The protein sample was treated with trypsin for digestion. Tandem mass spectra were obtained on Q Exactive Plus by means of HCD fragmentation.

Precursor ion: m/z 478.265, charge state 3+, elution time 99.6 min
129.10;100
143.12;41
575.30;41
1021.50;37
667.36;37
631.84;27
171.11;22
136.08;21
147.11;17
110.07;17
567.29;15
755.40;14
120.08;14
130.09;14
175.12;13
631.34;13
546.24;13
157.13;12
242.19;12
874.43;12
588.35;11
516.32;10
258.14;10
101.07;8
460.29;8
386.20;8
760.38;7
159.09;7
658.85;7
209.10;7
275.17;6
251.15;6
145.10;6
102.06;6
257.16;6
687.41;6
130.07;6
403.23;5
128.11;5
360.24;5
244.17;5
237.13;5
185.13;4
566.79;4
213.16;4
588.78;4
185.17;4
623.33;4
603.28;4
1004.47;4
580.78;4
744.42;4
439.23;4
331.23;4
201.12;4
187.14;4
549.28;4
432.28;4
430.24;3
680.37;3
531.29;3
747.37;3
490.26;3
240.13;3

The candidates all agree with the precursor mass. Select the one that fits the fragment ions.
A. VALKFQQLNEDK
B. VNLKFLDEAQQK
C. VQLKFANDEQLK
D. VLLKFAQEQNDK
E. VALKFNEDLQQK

VALKFNEDLQQK, candidate E.

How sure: firm, 99%
Explained peaks: [(129.10, "y1-H2O"), (143.12, "a2"), (575.30, "y9(2+)"), (1021.50, "y8"), (667.36, "y11(2+)"), (631.84, "y10(2+)"), (171.11, "b2"), (147.11, "y1"), (120.08, "imm F"), (130.09, "y1-NH3"), (631.34, "y5"), (157.13, "int. AL-CO"), (242.19, "int. LK"), (874.43, "y7"), (516.32, "y4"), (258.14, "y2-NH3"), (101.07, "imm Q"), (460.29, "int. ALKF"), (386.20, "y3-NH3"), (760.38, "y6"), (658.85, "y11-NH3(2+)"), (275.17, "y2"), (102.06, "imm E"), (257.16, "y2-H2O"), (403.23, "y3"), (185.13, "int. AL"), (566.79, "y9-NH3(2+)"), (623.33, "y10-NH3(2+)"), (1004.47, "y8-NH3")]